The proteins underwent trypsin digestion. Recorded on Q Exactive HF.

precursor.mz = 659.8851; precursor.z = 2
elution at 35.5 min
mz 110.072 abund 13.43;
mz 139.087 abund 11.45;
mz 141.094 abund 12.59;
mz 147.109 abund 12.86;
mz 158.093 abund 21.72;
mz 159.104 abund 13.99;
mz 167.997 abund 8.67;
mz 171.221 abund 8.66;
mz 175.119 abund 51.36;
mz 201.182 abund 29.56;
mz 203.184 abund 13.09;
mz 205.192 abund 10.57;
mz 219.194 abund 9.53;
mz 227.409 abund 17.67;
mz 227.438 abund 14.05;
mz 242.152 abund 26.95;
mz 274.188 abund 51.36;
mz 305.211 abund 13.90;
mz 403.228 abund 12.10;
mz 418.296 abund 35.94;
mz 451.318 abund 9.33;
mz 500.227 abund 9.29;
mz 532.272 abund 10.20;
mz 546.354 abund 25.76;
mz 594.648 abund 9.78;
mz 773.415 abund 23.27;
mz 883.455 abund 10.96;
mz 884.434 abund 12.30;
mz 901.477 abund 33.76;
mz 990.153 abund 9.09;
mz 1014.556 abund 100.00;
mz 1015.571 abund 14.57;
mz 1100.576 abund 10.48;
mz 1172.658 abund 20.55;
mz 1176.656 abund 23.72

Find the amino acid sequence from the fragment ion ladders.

Precursor record: m/z 659.8851 | charge 2+ | neutral mass 1317.756 Da.

y-ion series, C-terminus onward, starting at 19.018 (water plus a proton):
y1 175.119: +156.101 = R
y2 274.188: +99.069 = V
y3 403.228: +129.040 = E
y4 532.272: +129.044 = E
y6 773.415: +241.143 = a gap, perhaps L/I + Q
y7 901.477: +128.062 = Q
Taking the last y ion from MH+ leaves 417.29 = L/I with the terminal +304.21

b ladder (N-terminus first), start = proton (1.007):
b1 418.296: +417.289 = L/I with the terminal +304.21
b2 546.354: +128.058 = Q

So far the sequence reads [iTRAQ8plex]-LQ<241.143>EEVR, with masses in place of the unread parts. Leu and Ile weigh the same, so both are written L.

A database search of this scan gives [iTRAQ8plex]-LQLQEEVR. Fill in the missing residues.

241.143 Da is LQ, whose residues add up to 241.143.
Whole peptide: calculated 1317.756 Da, measured 1317.756.

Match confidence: almost certain
Peak annotations:
m/z 158.093: y1-NH3
m/z 175.119: y1
m/z 242.152: int(QL)
m/z 274.188: y2
m/z 305.211: whole tag
m/z 403.228: y3
m/z 418.296: b1
m/z 532.272: y4
m/z 546.354: b2
m/z 773.415: y6
m/z 883.455: y7-H2O
m/z 901.477: y7